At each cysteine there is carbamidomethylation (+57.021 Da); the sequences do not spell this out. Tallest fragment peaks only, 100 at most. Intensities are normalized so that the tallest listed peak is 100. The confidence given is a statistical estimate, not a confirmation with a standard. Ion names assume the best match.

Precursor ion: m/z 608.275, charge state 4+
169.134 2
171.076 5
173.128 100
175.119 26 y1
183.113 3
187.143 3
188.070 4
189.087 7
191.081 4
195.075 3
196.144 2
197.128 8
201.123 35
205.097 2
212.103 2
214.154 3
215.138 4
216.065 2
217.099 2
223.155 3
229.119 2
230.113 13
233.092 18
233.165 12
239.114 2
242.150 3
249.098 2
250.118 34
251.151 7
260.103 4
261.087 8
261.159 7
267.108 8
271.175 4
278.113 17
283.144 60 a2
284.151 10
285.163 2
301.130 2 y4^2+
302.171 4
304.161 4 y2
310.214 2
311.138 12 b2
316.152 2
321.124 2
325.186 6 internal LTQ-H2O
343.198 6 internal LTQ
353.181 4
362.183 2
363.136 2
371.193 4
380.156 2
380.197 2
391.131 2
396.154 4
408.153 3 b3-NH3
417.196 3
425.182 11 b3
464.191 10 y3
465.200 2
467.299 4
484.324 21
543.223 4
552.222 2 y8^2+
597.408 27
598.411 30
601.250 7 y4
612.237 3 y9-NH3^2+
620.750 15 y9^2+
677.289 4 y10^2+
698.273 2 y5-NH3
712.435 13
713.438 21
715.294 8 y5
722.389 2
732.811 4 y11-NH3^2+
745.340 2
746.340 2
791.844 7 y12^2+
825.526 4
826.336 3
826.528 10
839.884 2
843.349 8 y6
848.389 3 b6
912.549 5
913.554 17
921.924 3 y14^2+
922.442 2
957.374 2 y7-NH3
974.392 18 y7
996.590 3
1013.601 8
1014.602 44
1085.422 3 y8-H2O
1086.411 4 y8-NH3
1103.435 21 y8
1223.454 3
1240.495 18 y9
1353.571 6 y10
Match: FYNYFLTQLHEMQNHCER
Est. probability: 99%
Runners-up: none in contention
Matched intensity: 31%; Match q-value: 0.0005; Neutral mass: 2429.071 Da
Probable co-eluting peptide: TVTSLDLPVLR, 2+, precursor 607.36. Ions: 201.123 -> b2, 302.171 -> b3, 484.324 -> y4, 597.408 -> y5, 712.435 -> y6, 912.549 -> y8, 1013.601 -> y9

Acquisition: Protein digestion was performed with trypsin. Method used for fragmentation: HCD.